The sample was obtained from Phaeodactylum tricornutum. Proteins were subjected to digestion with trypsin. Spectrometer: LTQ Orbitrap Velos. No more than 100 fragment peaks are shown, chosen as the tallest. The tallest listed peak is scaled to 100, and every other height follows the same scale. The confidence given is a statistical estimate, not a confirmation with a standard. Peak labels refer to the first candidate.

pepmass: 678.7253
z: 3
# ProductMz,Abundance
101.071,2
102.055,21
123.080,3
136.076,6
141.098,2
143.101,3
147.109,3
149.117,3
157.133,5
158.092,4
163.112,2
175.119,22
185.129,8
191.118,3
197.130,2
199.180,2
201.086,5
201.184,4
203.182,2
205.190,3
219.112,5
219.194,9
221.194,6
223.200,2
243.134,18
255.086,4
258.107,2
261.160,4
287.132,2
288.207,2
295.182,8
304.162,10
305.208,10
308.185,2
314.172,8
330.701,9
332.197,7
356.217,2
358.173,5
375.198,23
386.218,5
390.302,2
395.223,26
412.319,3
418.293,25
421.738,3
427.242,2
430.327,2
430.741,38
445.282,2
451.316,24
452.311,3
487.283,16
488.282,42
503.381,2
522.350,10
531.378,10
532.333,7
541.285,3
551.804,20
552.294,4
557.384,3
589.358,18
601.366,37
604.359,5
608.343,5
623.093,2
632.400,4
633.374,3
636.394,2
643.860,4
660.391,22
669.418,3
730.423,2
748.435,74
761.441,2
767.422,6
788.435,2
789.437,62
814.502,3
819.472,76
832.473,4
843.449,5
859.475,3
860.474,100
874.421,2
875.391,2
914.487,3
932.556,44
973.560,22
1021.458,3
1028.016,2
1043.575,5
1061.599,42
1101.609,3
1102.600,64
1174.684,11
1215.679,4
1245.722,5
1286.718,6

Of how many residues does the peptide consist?
It contains 16 residues.

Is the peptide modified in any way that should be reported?
Yes, the following: an iTRAQ 8-plex tag on the N-terminus and deamidation on Q5.

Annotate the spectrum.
{"175.12": "y1", "304.16": "y2", "375.20": "y3", "488.28": "y4", "601.37": "y5", "748.44": "y6", "819.47": "y7", "932.56": "y8", "1061.60": "y9", "1174.68": "y10", "1245.72": "y11", "418.29": "b1", "532.33": "b2", "589.36": "b3", "660.39": "b4", "789.44": "b5", "860.47": "b6", "973.56": "b7", "1102.60": "b8", "1215.68": "b9", "1286.72": "b10", "158.09": "y1-NH3", "287.13": "y2-NH3", "358.17": "y3-NH3", "730.42": "y6-H2O", "1043.58": "y9-H2O", "843.45": "b6-NH3", "390.30": "a1", "632.40": "a4", "761.44": "a5", "157.13": "int(AL-CO)", "185.13": "int(AL)", "191.12": "int(AF-CO)", "201.09": "int(AQ[Deamidated])", "219.11": "int(AF)", "243.13": "int(LE)", "258.11": "int(GAQ[Deamidated])", "261.16": "int(FL)", "314.17": "int(Q[Deamidated]AL)", "332.20": "int(LAF)", "356.22": "int(LEL)", "445.28": "int(LAFL)", "102.06": "immonium E"}

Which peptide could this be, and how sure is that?
[iTRAQ8plex]-LNGAQ[Deamidated]ALELAFLIAER - confident